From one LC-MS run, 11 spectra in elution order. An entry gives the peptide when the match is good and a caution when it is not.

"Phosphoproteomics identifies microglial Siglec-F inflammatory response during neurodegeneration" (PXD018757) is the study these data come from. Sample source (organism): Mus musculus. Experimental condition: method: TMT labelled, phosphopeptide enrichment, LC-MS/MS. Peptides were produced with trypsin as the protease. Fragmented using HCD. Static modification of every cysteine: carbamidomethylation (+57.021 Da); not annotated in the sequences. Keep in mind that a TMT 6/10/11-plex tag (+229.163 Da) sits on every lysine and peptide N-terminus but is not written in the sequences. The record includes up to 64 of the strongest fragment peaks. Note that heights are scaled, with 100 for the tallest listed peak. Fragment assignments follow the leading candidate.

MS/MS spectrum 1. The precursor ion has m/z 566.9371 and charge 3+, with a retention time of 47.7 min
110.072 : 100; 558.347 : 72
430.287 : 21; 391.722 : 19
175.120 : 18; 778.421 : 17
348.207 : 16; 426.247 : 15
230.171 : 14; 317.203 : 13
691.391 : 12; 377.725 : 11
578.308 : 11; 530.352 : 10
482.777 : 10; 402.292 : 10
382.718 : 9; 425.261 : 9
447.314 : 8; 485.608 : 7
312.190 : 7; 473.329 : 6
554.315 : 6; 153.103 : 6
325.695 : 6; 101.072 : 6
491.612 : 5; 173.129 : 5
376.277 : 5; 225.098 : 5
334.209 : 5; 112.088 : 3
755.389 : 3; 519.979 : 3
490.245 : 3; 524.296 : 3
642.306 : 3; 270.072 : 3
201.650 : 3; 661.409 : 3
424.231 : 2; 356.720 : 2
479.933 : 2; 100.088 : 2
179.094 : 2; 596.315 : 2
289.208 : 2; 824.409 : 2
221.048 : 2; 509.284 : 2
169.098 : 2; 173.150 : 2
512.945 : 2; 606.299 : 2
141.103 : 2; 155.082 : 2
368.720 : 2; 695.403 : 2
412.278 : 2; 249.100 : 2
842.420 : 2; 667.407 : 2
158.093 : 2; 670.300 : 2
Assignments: 175.12 -> y1; 490.25 -> y4; 317.20 -> b1; 430.29 -> b2; 558.35 -> b3; 695.40 -> b4; 348.21 -> b4^2+; 391.72 -> b5^2+; 158.09 -> y1-17; 426.25 -> y4-64; 412.28 -> b2-18; 382.72 -> b5-18^2+; 482.78 -> b7-98^2+; 289.21 -> a1; 402.29 -> a2; 530.35 -> a3; 667.41 -> a4; 141.10 -> internal-PA-28; 169.10 -> internal-PA; 225.10 -> internal-HS; 101.07 -> imm Q; 110.07 -> imm H; 112.09 -> imm R-17; 230.17 -> intact tag
Likeliest peptide: SIQHSIS[+79.9663]M[+15.9949]PAM[+15.9949]R 50% / SIQHS[+79.9663]ISM[+15.9949]PAM[+15.9949]R 45%

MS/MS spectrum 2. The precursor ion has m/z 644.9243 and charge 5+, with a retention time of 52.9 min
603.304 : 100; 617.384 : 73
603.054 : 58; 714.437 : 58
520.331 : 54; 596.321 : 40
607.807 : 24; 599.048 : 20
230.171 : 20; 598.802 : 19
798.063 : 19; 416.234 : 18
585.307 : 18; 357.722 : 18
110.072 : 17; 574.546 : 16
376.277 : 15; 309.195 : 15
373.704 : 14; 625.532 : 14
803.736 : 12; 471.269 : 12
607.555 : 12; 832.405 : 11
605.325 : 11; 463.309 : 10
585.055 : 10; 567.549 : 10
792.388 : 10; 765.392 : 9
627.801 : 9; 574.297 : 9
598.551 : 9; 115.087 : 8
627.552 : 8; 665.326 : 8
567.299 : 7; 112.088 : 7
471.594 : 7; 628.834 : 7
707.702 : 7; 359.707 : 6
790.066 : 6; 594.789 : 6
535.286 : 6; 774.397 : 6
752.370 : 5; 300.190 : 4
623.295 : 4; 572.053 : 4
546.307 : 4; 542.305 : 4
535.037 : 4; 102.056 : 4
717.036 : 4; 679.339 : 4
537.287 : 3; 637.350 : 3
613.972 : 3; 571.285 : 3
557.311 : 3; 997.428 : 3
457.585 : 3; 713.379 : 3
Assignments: 376.28 -> y1; 463.31 -> y2; 520.33 -> y3; 617.38 -> y4; 309.20 -> y4^2+; 714.44 -> y5; 357.72 -> y5^2+; 416.23 -> b2; 373.70 -> b5^2+; 628.83 -> b9^2+; 471.59 -> b10^3+; 300.19 -> y4-18^2+; 102.06 -> imm E; 110.07 -> imm H; 112.09 -> imm R-17; 230.17 -> intact tag
Likeliest peptide: ADSSRPYLHRQS[+79.9663]NDRGLEDPPGSK 70% / ADSSRPY[+79.9663]LHRQSNDRGLEDPPGSK 10% / ADS[+79.9663]SRPYLHRQSNDRGLEDPPGSK 5% / ADSS[+79.9663]RPYLHRQSNDRGLEDPPGSK 5%
Source protein: Hamartin (Tsc1, Q9EP53)

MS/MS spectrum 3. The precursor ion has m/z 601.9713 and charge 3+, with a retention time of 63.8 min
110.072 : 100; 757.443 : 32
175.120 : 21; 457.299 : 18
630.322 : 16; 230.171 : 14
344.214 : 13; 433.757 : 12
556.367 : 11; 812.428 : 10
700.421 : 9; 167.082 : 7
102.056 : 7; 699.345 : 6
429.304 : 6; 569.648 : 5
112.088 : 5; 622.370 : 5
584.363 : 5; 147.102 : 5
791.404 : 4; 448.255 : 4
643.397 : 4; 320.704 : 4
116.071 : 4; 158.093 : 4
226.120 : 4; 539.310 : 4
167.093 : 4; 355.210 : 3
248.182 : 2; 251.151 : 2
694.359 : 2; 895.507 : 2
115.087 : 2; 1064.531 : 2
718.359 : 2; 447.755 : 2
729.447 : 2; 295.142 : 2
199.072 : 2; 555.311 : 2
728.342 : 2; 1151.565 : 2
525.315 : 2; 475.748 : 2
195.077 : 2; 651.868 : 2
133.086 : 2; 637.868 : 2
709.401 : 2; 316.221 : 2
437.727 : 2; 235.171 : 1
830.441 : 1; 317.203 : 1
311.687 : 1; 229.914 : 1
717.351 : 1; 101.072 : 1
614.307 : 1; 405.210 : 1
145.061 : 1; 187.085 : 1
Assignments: 175.12 -> y1; 405.21 -> y3; 630.32 -> y5; 344.21 -> b1; 457.30 -> b2; 556.37 -> b3; 643.40 -> b4; 700.42 -> b5; 757.44 -> b6; 447.76 -> b7^2+; 158.09 -> y1-17; 699.35 -> y6-98; 812.43 -> y7-98; 316.22 -> a1; 429.30 -> a2; 729.45 -> a6; 145.06 -> internal-SG; 226.12 -> internal-PQ; 251.15 -> internal-HL; 101.07 -> imm Q; 102.06 -> imm E; 110.07 -> imm H; 112.09 -> imm R-17; 230.17 -> intact tag
Likeliest peptide: NLVSGGHLS[+79.9663]PQTER 99%
Modified residues: phosphorylation on S9 | Mass error: +2.3 ppm | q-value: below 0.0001 | Source protein: Limbin (Evc2, Q8K1G2)

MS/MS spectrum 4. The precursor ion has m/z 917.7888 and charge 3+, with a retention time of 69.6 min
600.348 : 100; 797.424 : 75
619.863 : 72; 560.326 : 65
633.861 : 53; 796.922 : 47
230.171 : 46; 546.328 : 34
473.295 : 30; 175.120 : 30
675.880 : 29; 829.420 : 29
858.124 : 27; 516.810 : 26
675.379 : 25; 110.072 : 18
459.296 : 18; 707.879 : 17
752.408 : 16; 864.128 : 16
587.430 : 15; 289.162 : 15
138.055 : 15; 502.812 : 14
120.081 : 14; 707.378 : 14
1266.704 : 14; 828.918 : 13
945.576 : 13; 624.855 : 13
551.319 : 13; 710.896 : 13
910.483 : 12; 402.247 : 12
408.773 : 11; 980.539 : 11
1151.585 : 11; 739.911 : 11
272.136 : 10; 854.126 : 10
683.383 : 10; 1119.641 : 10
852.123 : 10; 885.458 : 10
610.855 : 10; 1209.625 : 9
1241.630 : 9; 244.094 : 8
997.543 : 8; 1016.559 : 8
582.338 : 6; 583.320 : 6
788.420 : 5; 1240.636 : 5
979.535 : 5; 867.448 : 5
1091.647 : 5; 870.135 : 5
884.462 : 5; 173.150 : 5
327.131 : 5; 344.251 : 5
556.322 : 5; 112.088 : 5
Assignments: 175.12 -> y1; 289.16 -> y2; 402.25 -> y3; 600.35 -> y5; 587.43 -> b1; 408.77 -> b3^2+; 945.58 -> b4; 473.30 -> b4^2+; 516.81 -> b5^2+; 1119.64 -> b6; 560.33 -> b6^2+; 1266.70 -> b7; 633.86 -> b7^2+; 707.38 -> b8^2+; 828.92 -> b11^2+; 885.46 -> b12^2+; 272.14 -> y2-17; 582.34 -> y5-18; 583.32 -> y5-17; 683.38 -> y6-98; 884.46 -> y8-98; 997.54 -> y9-98; 1240.64 -> y12-98; 551.32 -> b6-18^2+; 624.86 -> b7-18^2+; 1091.65 -> a6; 244.09 -> internal-AGD; 112.09 -> imm R-17; 120.08 -> imm F; 230.17 -> intact tag; 707.88 -> b8^2+ isotope
Likeliest peptide: KQTESSFM[+15.9949]AGDINST[+79.9663]PTLNR 95%
Modified residues: oxidation on M8 and phosphorylation on T15 | Mass error: +3.4 ppm | Source protein: Adhesion G protein-coupled receptor L1 (Adgrl1, Q80TR1)

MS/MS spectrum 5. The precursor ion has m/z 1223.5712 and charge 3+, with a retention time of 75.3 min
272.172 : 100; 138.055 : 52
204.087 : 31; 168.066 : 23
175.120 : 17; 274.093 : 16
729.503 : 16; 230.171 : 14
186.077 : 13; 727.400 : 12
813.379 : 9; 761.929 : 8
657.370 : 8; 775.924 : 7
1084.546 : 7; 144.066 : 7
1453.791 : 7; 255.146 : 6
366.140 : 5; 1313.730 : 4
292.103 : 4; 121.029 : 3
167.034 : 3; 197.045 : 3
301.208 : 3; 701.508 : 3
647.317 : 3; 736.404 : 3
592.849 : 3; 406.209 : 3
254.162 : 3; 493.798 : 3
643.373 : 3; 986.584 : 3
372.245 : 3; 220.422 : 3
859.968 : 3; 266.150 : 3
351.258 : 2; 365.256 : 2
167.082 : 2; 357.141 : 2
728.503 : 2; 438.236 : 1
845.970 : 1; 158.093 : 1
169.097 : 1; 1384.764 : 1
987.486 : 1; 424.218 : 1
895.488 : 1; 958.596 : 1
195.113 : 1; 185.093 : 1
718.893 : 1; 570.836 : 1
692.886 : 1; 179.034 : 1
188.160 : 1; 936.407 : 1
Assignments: 175.12 -> y1; 272.17 -> y2; 647.32 -> y5; 987.49 -> y9; 1084.55 -> y10; 301.21 -> b1; 372.25 -> b2; 729.50 -> b3; 365.26 -> b3^2+; 986.58 -> b5; 493.80 -> b5^2+; 592.85 -> b7^2+; 1313.73 -> b8; 657.37 -> b8^2+; 1384.76 -> b9; 692.89 -> b9^2+; 158.09 -> y1-17; 254.16 -> y2-18; 255.15 -> y2-17; 1453.79 -> b10-98; 727.40 -> b10-98^2+; 775.92 -> b11-98^2+; 859.97 -> b13-98^2+; 895.49 -> b14-98^2+; 701.51 -> a3; 958.60 -> a5; 167.08 -> internal-SP-18; 169.10 -> internal-PA; 185.09 -> internal-SP; 195.11 -> internal-PP; 266.15 -> internal-PPA; 357.14 -> internal-PSGD; 424.22 -> internal-PPAAS; 438.24 -> internal-PPATA; 230.17 -> intact tag
Likeliest peptide: AAKPCPTEAS[+79.9663]PPAASPSGDSS[+79.9663]PPATAPYDPR 65% / AAKPCPTEAS[+79.9663]PPAASPSGDS[+79.9663]SPPATAPYDPR 15% / AAKPCPTEAS[+79.9663]PPAAS[+79.9663]PSGDSSPPATAPYDPR 10% / AAKPCPTEAS[+79.9663]PPAASPS[+79.9663]GDSSPPATAPYDPR 5%
Source protein: Zinc finger CCCH domain-containing protein 4 (Zc3h4, Q6ZPZ3)

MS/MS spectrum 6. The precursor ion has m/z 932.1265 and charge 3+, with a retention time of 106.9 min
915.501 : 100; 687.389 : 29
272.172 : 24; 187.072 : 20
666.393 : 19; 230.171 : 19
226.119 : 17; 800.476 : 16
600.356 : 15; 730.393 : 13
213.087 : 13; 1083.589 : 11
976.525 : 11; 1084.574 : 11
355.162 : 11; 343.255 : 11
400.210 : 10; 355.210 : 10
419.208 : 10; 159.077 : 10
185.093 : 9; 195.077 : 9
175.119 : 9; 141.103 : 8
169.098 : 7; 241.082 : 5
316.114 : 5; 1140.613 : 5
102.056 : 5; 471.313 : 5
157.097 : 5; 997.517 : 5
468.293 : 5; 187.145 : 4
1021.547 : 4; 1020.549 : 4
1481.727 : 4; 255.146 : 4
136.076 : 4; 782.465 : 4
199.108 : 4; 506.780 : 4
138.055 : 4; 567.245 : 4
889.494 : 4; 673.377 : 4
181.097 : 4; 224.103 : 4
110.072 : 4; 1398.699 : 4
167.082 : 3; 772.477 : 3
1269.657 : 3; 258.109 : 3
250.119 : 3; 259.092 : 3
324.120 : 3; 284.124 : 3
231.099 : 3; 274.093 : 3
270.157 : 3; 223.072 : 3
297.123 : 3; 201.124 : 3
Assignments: 175.12 -> y1; 272.17 -> y2; 419.21 -> y3; 730.39 -> y6; 343.26 -> b1; 471.31 -> b2; 600.36 -> b3; 687.39 -> b4; 800.48 -> b5; 915.50 -> b6; 1083.59 -> b8; 1140.61 -> b9; 1269.66 -> b10; 1398.70 -> b11; 255.15 -> y2-17; 355.21 -> y3-64; 468.29 -> y4-64; 666.39 -> y6-64; 400.21 -> y7-98^2+; 997.52 -> y9-98; 782.47 -> b5-18; 1481.73 -> b12-18; 772.48 -> a5; 141.10 -> internal-PA-28; 157.10 -> internal-SP-28; 159.08 -> internal-GE-28; 167.08 -> internal-SP-18; 169.10 -> internal-PA; 181.10 -> internal-PT-18; 185.09 -> internal-SP; 187.07 -> internal-GE; 199.11 -> internal-PT; 201.12 -> internal-SI; 213.09 -> internal-DP; 226.12 -> internal-PAG; 231.10 -> internal-ET; 241.08 -> internal-EE-18; 258.11 -> internal-QE; 259.09 -> internal-EE; 284.12 -> internal-DPA; 316.11 -> internal-GEE; 355.16 -> internal-PAGE; 102.06 -> imm E; 230.17 -> intact tag
Likeliest peptide: LQESIDPAGEETISPTS[+79.9663]PTLM[+15.9949]PR 75% / LQESIDPAGEETIS[+79.9663]PTSPTLM[+15.9949]PR 15%
Source protein: Transient receptor potential cation channel subfamily M member 3 (Trpm3, J9SQF3)

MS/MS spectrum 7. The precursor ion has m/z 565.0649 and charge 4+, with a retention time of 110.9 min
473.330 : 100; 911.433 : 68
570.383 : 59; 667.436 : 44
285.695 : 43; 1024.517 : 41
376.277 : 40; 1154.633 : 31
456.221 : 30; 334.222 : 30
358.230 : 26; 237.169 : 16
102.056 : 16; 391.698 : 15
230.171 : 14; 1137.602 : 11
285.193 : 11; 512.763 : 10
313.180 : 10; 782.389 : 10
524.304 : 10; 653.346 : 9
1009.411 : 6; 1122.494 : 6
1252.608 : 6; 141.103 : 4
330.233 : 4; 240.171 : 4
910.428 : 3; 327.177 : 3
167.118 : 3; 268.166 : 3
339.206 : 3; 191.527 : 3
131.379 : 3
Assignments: 376.28 -> y1; 473.33 -> y2; 237.17 -> y2^2+; 570.38 -> y3; 285.70 -> y3^2+; 667.44 -> y4; 334.22 -> y4^2+; 230.17 -> intact tag
Likeliest peptide: KGAGTS[+79.9663]FGTSSAPPPK 25% / KGAGTSFGTS[+79.9663]SAPPPK 20% / KGAGTSFGTSS[+79.9663]APPPK 15% / KGAGT[+79.9663]SFGTSSAPPPK 15% / another sequence or form 25%

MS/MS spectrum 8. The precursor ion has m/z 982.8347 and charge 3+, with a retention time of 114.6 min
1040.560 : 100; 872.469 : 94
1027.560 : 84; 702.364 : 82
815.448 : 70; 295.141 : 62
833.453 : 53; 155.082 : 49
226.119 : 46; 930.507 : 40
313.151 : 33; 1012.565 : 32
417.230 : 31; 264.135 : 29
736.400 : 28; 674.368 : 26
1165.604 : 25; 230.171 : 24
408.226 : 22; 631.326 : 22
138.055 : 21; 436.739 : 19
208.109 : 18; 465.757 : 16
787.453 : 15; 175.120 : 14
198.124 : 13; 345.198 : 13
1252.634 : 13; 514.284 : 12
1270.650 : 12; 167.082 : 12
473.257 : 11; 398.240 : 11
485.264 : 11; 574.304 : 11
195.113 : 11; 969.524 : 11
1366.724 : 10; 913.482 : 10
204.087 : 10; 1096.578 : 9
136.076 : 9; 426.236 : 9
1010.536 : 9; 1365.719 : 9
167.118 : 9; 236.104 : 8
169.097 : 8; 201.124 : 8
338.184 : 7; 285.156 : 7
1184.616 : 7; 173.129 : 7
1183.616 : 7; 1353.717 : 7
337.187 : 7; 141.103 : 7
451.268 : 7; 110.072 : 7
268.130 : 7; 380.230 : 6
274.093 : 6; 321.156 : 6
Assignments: 175.12 -> y1; 338.18 -> y2; 451.27 -> y3; 736.40 -> y6; 833.45 -> y7; 417.23 -> y7^2+; 930.51 -> y8; 465.76 -> y8^2+; 1027.56 -> y9; 514.28 -> y9^2+; 345.20 -> b1; 473.26 -> b2; 574.30 -> b3; 631.33 -> b4; 702.36 -> b5; 815.45 -> b6; 872.47 -> b7; 969.52 -> b8; 1040.56 -> b9; 321.16 -> y2-17; 408.23 -> y7-18^2+; 913.48 -> y8-17; 1010.54 -> y9-17; 1096.58 -> y10-98; 1183.62 -> y11-98; 1270.65 -> y12-98; 674.37 -> a5; 787.45 -> a6; 1012.57 -> a9; 141.10 -> internal-PA-28; 155.08 -> internal-GP; 167.12 -> internal-PP-28; 169.10 -> internal-PA; 173.13 -> internal-SI-28; 195.11 -> internal-PP; 201.12 -> internal-SI; 226.12 -> internal-GPA; 313.15 -> internal-PGAS; 426.24 -> internal-PGASI; 136.08 -> imm Y; 230.17 -> intact tag; 1184.62 -> y11-98 isotope
Likeliest peptide: DQTGALGPAPGASILSSS[+79.9663]PPPPSTLYR 90% / DQTGALGPAPGASILSS[+79.9663]SPPPPSTLYR 5%
Modified residues: phosphorylation on S18 | Mass error: +2.9 ppm | Source protein: Neuronal tyrosine-phosphorylated phosphoinositide-3-kinase adapter 2 (Nyap2, Q8BM65)

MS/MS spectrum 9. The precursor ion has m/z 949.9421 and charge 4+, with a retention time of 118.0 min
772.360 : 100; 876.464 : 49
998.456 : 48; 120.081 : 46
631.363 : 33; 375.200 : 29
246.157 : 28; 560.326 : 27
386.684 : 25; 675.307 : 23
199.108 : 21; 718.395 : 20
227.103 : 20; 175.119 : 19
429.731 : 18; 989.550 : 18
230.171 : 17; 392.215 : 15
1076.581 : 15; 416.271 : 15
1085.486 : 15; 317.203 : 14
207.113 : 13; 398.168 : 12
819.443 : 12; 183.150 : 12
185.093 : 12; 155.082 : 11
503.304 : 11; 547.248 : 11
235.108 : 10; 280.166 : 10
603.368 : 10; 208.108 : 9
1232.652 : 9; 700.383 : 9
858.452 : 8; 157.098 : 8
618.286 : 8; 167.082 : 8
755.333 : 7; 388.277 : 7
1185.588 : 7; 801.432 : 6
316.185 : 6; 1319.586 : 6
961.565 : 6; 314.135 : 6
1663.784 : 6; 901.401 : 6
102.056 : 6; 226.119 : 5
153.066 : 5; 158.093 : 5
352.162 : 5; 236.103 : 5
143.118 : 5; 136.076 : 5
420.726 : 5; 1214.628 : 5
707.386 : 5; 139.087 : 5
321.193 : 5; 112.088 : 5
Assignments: 175.12 -> y1; 246.16 -> y2; 375.20 -> y3; 547.25 -> y5; 618.29 -> y6; 675.31 -> y7; 772.36 -> y8; 386.68 -> y8^2+; 901.40 -> y9; 998.46 -> y10; 1085.49 -> y11; 1319.59 -> y13; 317.20 -> b1; 416.27 -> b2; 503.30 -> b3; 560.33 -> b4; 631.36 -> b5; 718.40 -> b6; 819.44 -> b7; 876.46 -> b8; 989.55 -> b9; 1076.58 -> b10; 158.09 -> y1-17; 755.33 -> y8-17; 700.38 -> b6-18; 801.43 -> b7-18; 858.45 -> b8-18; 388.28 -> a2; 603.37 -> a5; 155.08 -> internal-PG; 157.10 -> internal-SP-28; 167.08 -> internal-SP-18; 185.09 -> internal-SP; 199.11 -> internal-PE-28; 207.11 -> internal-FS-28; 226.12 -> internal-PGA; 227.10 -> internal-PE; 235.11 -> internal-FS; 314.14 -> internal-SPE; 398.17 -> internal-PGAGD; 102.06 -> imm E; 112.09 -> imm R-17; 120.08 -> imm F; 230.17 -> intact tag
Likeliest peptide: SVSGASTGLSSS[+79.9663]PLSSPRS[+79.9663]PVFSFSPEPGAGDEAR 25% / SVSGASTGLSSS[+79.9663]PLSS[+79.9663]PRSPVFSFSPEPGAGDEAR 25% / SVSGASTGLSSSPLSS[+79.9663]PRS[+79.9663]PVFSFSPEPGAGDEAR 15% / SVSGASTGLSSS[+79.9663]PLS[+79.9663]SPRSPVFSFSPEPGAGDEAR 5% / another sequence or form 30%

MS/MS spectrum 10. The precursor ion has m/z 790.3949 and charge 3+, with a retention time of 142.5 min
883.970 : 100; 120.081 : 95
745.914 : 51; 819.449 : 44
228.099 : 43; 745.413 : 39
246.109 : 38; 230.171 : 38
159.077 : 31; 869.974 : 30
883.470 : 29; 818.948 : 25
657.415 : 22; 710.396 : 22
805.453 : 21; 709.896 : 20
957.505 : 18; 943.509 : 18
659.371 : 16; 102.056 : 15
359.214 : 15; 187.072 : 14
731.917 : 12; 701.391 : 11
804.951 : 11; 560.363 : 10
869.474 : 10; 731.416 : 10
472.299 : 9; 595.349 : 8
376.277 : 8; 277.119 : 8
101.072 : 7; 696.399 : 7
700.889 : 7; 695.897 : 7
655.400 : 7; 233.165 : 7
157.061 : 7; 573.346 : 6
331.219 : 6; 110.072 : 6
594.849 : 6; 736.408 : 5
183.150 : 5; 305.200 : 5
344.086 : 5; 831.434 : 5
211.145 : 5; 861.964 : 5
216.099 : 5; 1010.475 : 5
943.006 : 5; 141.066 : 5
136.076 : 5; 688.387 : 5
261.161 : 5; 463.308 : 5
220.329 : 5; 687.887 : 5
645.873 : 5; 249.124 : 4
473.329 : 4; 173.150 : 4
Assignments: 344.09 -> y3; 359.21 -> b1; 472.30 -> b2; 573.35 -> b3; 831.43 -> b5; 594.85 -> b6^2+; 659.37 -> b7^2+; 709.90 -> b8^2+; 745.41 -> b9^2+; 818.95 -> b10^2+; 883.47 -> b11^2+; 159.08 -> y2-98; 246.11 -> y3-98; 700.89 -> b8-18^2+; 736.41 -> b9-18^2+; 331.22 -> a1; 102.06 -> imm E; 120.08 -> imm F; 230.17 -> intact tag; 595.35 -> b6^2+ isotope; 701.39 -> b8-18^2+ isotope; 710.40 -> b8^2+ isotope; 745.91 -> b9^2+ isotope; 819.45 -> b10^2+ isotope
Likeliest peptide: ELTEEKETAFEFLSS[+79.9663]A 65% / ELTEEKETAFEFLS[+79.9663]SA 35%
Source protein: Malate dehydrogenase, cytoplasmic (Mdh1, P14152)

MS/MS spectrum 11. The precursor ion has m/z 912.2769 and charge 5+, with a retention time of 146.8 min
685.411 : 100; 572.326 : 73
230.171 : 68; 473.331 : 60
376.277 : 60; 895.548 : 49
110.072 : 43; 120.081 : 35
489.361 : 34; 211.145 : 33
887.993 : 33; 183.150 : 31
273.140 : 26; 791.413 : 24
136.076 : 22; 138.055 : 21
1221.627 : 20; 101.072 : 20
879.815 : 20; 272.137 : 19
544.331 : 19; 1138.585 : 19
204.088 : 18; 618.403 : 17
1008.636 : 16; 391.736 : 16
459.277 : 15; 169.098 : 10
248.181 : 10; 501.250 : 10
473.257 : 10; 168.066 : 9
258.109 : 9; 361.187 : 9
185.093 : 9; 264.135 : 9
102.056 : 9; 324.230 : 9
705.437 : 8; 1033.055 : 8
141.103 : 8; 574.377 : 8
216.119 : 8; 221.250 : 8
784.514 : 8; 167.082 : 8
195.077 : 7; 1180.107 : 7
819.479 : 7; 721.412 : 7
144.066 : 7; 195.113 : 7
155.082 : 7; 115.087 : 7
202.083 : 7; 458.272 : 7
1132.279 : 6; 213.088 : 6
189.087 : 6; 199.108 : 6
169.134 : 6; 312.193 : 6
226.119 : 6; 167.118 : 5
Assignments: 376.28 -> y1; 489.36 -> y2; 618.40 -> y3; 705.44 -> y4; 819.48 -> y5; 1138.59 -> y16^2+; 473.26 -> b2; 572.33 -> b3; 685.41 -> b4; 895.55 -> b6; 1008.64 -> b7; 1180.11 -> y17-98^2+; 544.33 -> a3; 324.23 -> internal-IPL; 101.07 -> imm Q; 102.06 -> imm E; 120.08 -> imm F; 230.17 -> intact tag
Likeliest peptide: ENVIPLLVTSNSDQFLTT[+79.9663]PDGDEKDITQENSELK 55% / ENVIPLLVT[+79.9663]SNSDQFLTTPDGDEKDITQENSELK 10% / ENVIPLLVTS[+79.9663]NSDQFLTTPDGDEKDITQENSELK 10% / ENVIPLLVTSNS[+79.9663]DQFLTTPDGDEKDITQENSELK 5% / another sequence or form 20%
Source protein: Transmembrane anterior posterior transformation protein 1 (Tapt1, Q4VBD2)